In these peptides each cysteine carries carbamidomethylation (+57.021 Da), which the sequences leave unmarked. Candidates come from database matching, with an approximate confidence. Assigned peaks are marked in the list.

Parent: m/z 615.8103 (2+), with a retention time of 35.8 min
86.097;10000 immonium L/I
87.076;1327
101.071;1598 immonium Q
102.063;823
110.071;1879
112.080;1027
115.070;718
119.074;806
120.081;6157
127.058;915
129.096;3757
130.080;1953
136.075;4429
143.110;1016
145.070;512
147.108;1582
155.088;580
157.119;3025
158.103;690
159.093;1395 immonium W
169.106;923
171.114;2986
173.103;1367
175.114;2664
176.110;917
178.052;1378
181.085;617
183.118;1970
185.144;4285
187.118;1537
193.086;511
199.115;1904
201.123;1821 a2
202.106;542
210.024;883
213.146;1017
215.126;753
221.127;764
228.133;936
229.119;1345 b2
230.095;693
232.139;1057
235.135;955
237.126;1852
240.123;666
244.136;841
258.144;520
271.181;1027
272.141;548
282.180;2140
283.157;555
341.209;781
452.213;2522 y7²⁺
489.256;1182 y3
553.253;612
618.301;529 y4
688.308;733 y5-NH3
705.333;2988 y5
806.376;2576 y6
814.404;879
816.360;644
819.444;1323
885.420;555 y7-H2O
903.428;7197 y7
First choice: [Formyl]-LSVPTSEWQR (leaning, 70%) or LS[Formyl]VPTSEWQR (doubtful, 20%)

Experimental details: The sample originates from Mus musculus. The sample: extract: anti-Kv1.2 immunoprecipitate (CHAPS-solubilised). For digestion, trypsin was used. Spectra were acquired on Q Exactive.